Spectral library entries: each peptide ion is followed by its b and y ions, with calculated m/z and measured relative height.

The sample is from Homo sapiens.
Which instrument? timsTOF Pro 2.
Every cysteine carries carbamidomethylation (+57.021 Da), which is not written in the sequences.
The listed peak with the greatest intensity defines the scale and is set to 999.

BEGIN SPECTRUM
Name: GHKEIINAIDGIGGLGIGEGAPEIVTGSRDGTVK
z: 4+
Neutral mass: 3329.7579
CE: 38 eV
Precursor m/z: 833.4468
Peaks
396.722, 625 [b7++]
404.250, 315 [y4]
432.240, 625 [b8++]
488.782, 362 [b9++]
546.296, 507 [b10++]
565.309, 366 [b5]
574.807, 523 [b11++]
631.341, 425 [y12++]
631.349, 578 [b12++]
659.859, 295 [b13++]
678.393, 114 [b6]
679.867, 197 [y13++]
688.370, 582 [b14++]
743.897, 877 [y15++]
744.912, 452 [b15++]
773.423, 263 [b16++]
808.418, 433 [y16++]
829.965, 330 [b17++]
836.929, 700 [y17++]
858.476, 464 [b18++]
893.471, 236 [y18++]
920.480, 35 [y9]
921.981, 999 [y19++]
922.997, 346 [b19++]
976.557, 275 [b9]
978.523, 303 [y20++]
1007.034, 283 [y21++]
1019.548, 358 [y10]
1035.545, 688 [y22++]
1035.553, 425 [b22++]
1091.584, 236 [b10]
1120.598, 75 [y24++]
1132.632, 102 [y11]
1148.606, 346 [b11]
1178.111, 362 [y25++]
1261.675, 263 [y12]
1358.727, 291 [y13]
1375.733, 71 [b14]
1488.817, 150 [b15]
END SPECTRUM

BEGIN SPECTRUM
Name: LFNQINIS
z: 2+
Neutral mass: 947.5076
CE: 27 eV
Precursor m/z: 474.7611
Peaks
333.177, 999 [y3]
375.203, 626 [b3]
446.261, 127 [y4]
503.261, 626 [b4]
574.320, 320 [y5]
616.345, 706 [b5]
730.388, 999 [b6]
843.472, 559 [b7]
END SPECTRUM

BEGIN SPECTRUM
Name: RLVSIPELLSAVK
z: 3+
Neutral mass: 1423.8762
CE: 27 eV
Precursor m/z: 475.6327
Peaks
317.218, 226 [y3]
404.250, 332 [y4]
428.761, 999 [y8++]
456.293, 632 [b4]
517.334, 340 [y5]
569.377, 777 [b5]
630.419, 328 [y6]
759.461, 437 [y7]
795.472, 784 [b7]
856.514, 659 [y8]
908.556, 332 [b8]
END SPECTRUM

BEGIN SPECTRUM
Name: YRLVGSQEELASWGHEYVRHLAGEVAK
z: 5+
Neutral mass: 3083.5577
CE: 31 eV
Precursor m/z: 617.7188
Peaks
433.256, 394 [b3]
467.243, 745 [b8++]
503.282, 381 [y5]
532.324, 999 [b4]
589.346, 483 [b5]
676.378, 258 [b6]
686.373, 754 [y12++]
754.902, 449 [y13++]
760.381, 207 [b13++]
783.413, 783 [y14++]
804.436, 483 [b7]
876.452, 419 [y15++]
919.968, 610 [y16++]
933.479, 174 [b8]
955.487, 271 [y17++]
1012.029, 339 [y18++]
1062.521, 402 [b9]
END SPECTRUM

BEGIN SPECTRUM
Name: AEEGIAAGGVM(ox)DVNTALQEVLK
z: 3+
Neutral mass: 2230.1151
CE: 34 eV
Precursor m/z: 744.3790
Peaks
359.265, 409 [y3]
488.308, 932 [y4]
616.366, 657 [y5]
688.858, 999 [y12++]
738.392, 610 [y13++]
800.488, 557 [y7]
901.535, 308 [y8]
1015.578, 208 [y9]
1117.483, 416 [b12]
1376.709, 355 [y12]
END SPECTRUM

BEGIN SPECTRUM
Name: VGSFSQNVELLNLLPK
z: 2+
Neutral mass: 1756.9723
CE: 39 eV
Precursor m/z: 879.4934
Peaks
244.129, 722 [b3]
244.166, 621 [y2]
357.250, 423 [y3]
391.198, 779 [b4]
470.334, 372 [y4]
478.230, 502 [b5]
584.377, 722 [y5]
606.288, 491 [b6]
697.461, 237 [y6]
720.331, 440 [b7]
810.545, 655 [y7]
819.400, 999 [b8]
939.587, 937 [y8]
948.442, 215 [b9]
1038.656, 243 [y9]
1061.526, 220 [b10]
1152.699, 384 [y10]
1174.610, 51 [b11]
1280.757, 446 [y11]
1288.653, 135 [b12]
1367.789, 164 [y12]
1401.737, 367 [b13]
1514.821, 372 [b14]
END SPECTRUM

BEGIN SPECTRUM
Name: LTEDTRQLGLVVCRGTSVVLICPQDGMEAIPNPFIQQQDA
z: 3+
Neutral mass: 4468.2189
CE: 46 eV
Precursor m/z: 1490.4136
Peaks
589.258, 485 [y5]
849.410, 63 [y7]
1099.602, 999 [b20++]
1156.144, 450 [b21++]
1157.559, 598 [y10]
1492.734, 232 [y27++]
END SPECTRUM

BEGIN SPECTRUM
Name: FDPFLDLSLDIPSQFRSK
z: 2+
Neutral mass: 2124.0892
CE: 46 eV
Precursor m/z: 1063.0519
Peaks
360.155, 488 [b3]
507.224, 379 [b4]
537.314, 999 [y4]
620.308, 614 [b5]
735.335, 445 [b6]
848.419, 481 [b7]
849.458, 638 [y7]
935.451, 686 [b8]
962.542, 289 [y8]
1077.569, 427 [y9]
1163.562, 150 [b10]
1190.653, 205 [y10]
1276.646, 397 [b11]
1277.685, 686 [y11]
1390.769, 367 [y12]
1460.731, 361 [b13]
END SPECTRUM

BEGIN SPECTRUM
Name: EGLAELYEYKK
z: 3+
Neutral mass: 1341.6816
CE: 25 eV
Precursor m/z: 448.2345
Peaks
371.193, 999 [b4]
422.234, 699 [y6++]
438.271, 666 [y3]
522.274, 747 [y8++]
567.314, 366 [y4]
730.377, 585 [y5]
843.461, 772 [y6]
972.504, 495 [y7]
1043.541, 918 [y8]
END SPECTRUM

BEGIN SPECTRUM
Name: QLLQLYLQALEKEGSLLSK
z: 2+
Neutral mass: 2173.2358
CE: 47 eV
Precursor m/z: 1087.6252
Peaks
347.229, 627 [y3]
355.234, 999 [b3]
460.313, 147 [y4]
483.293, 372 [b4]
733.409, 431 [y7]
759.440, 465 [b6]
861.504, 407 [y8]
872.524, 255 [b7]
990.547, 196 [y9]
1000.583, 338 [b8]
1174.668, 235 [y11]
1184.704, 166 [b10]
1302.726, 127 [y12]
1313.746, 54 [b11]
1627.905, 44 [b14]
1691.958, 304 [y15]
END SPECTRUM